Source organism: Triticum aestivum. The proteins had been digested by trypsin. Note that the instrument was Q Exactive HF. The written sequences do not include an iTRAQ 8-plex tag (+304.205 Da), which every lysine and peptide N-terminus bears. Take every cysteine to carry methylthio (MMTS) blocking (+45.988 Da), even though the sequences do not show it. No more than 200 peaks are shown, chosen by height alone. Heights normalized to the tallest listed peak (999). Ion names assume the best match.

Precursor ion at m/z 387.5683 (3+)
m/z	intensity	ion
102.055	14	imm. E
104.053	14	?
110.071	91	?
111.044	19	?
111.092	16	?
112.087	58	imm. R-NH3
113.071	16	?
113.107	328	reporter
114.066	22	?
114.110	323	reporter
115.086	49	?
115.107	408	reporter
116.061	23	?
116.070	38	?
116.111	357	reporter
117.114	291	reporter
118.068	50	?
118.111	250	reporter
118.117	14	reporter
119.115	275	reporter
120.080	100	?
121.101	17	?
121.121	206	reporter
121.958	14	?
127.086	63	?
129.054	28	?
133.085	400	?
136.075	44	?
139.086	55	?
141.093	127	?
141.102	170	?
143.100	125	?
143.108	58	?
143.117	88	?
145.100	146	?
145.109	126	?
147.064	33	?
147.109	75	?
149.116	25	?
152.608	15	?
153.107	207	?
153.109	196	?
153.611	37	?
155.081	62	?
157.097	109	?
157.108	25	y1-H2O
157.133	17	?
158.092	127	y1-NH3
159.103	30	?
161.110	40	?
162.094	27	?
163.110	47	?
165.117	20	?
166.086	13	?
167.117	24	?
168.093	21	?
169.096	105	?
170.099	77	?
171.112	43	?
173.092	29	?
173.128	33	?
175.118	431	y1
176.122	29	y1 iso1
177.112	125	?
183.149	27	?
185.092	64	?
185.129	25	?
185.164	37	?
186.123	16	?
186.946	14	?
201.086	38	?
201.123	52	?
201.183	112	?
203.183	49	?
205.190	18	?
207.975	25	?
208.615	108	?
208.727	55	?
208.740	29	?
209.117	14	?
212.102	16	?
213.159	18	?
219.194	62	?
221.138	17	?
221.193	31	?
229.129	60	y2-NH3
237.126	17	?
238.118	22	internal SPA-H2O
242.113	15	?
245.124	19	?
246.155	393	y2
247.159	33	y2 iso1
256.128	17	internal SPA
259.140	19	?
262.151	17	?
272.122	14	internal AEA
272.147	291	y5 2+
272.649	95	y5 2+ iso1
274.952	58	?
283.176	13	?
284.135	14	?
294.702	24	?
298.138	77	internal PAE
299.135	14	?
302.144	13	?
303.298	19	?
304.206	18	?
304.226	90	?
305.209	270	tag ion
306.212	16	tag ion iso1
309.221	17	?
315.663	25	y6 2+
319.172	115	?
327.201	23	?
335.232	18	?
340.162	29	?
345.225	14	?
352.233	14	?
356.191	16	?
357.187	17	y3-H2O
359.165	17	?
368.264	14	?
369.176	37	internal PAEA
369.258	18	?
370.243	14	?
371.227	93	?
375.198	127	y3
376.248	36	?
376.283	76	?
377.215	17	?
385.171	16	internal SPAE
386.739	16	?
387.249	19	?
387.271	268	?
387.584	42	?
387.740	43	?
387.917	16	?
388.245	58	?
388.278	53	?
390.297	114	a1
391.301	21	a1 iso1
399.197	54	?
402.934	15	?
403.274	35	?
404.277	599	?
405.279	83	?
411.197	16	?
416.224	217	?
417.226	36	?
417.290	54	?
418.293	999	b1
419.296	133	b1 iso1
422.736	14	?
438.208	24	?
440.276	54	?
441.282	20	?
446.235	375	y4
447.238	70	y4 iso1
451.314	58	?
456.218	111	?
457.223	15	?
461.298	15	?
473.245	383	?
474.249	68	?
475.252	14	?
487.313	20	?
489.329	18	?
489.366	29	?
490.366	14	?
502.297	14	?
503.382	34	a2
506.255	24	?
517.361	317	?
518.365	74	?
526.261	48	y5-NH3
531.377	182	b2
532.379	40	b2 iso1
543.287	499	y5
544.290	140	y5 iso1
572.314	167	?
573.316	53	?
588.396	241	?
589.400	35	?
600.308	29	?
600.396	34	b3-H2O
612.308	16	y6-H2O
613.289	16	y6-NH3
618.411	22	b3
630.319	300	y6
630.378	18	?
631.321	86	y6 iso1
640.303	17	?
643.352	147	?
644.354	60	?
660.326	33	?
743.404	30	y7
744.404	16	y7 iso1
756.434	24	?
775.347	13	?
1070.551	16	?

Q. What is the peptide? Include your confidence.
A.
#1 LISPAEAR (99%)

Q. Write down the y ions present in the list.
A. y1, y2, y3, y4, y5, y6 and y7.

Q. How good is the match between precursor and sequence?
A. The calculated m/z is 387.5695, so the error is -3.2 ppm.